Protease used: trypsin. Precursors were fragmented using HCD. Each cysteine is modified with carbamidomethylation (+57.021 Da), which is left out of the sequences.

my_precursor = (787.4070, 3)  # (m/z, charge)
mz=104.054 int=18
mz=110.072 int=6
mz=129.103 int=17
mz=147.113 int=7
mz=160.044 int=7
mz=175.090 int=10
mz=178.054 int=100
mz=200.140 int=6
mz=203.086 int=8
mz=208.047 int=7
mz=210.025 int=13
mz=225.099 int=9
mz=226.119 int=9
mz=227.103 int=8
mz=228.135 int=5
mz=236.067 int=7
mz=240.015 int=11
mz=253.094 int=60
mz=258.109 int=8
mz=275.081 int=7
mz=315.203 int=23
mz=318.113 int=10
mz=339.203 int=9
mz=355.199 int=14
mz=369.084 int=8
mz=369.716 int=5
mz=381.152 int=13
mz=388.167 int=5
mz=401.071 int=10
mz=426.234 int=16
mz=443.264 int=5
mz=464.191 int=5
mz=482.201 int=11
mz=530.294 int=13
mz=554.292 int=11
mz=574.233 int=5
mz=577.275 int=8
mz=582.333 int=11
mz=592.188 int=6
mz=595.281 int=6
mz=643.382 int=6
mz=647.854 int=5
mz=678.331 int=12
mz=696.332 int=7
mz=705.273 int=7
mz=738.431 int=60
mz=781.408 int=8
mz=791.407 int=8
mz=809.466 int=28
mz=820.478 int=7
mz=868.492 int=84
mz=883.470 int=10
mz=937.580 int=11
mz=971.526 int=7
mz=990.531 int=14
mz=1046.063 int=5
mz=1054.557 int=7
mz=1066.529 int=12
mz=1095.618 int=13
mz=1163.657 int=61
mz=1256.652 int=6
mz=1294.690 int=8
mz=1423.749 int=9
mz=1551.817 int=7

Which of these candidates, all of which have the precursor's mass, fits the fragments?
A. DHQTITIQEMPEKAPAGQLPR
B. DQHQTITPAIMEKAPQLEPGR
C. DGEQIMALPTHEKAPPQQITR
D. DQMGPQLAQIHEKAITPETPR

Candidate A.

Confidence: 0.99
Ions assigned: 738.431 is y7; 369.716 is y7++; 809.466 is y8; 1163.657 is y11; 582.333 is y11++; 1294.690 is y12; 647.854 is y12++; 1423.749 is y13; 1551.817 is y14; 883.470 is y16++; 990.531 is y18++; 1054.557 is y19++; 253.094 is b2; 381.152 is b3; 482.201 is b4; 595.281 is b5; 696.332 is b6; 1066.529 is b9; 1046.063 is y19-NH3++; 464.191 is b4-H2O; 577.275 is b5-H2O; 678.331 is b6-H2O; 791.407 is b7-H2O; 225.099 is a2; 781.408 is parent-H2O+++; 200.140 is internal-KA; 226.119 is internal-PAG; 227.103 is internal-PE; 258.109 is internal-QE; 339.203 is internal-QLP; 355.199 is internal-PEK; 426.234 is internal-PEKA; 104.054 is immonium M; 110.072 is immonium H